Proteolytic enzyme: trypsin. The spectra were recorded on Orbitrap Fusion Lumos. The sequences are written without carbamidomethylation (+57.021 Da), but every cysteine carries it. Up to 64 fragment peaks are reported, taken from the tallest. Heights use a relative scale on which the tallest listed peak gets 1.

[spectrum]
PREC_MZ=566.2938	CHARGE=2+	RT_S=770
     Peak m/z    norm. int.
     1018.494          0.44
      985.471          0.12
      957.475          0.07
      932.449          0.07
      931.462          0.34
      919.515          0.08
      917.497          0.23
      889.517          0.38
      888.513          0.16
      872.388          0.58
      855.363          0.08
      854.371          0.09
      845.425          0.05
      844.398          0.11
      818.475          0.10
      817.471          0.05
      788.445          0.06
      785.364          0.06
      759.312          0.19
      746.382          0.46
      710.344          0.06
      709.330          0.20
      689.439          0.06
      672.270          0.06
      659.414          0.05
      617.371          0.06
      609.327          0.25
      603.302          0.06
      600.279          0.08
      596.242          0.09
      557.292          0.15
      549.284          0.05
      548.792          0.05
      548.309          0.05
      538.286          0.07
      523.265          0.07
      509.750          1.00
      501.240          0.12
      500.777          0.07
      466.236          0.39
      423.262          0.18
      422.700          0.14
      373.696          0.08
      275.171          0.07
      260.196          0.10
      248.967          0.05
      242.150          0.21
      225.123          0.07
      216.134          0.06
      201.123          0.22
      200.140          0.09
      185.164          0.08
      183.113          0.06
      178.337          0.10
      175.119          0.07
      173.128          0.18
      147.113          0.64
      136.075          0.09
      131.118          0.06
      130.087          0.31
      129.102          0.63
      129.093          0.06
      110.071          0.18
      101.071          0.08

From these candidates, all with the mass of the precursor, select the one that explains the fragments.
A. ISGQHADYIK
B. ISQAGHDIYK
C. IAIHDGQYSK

A

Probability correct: 0.99
Identified fragments:
147.113,y1
260.196,y2
423.262,y3
538.286,y4
609.327,y5
746.382,y6
373.696,y6 2+
931.462,y8
466.236,y8 2+
1018.494,y9
509.750,y9 2+
201.123,b2
523.265,b5
709.330,b7
872.388,b8
985.471,b9
129.102,y1-H2O
130.087,y1-NH3
501.240,y9-NH3 2+
183.113,b2-H2O
854.371,b8-H2O
855.363,b8-NH3
173.128,a2
844.398,a8
957.475,a9
557.292,prec-H2O 2+
101.071,imm(Q)
110.071,imm(H)
136.075,imm(Y)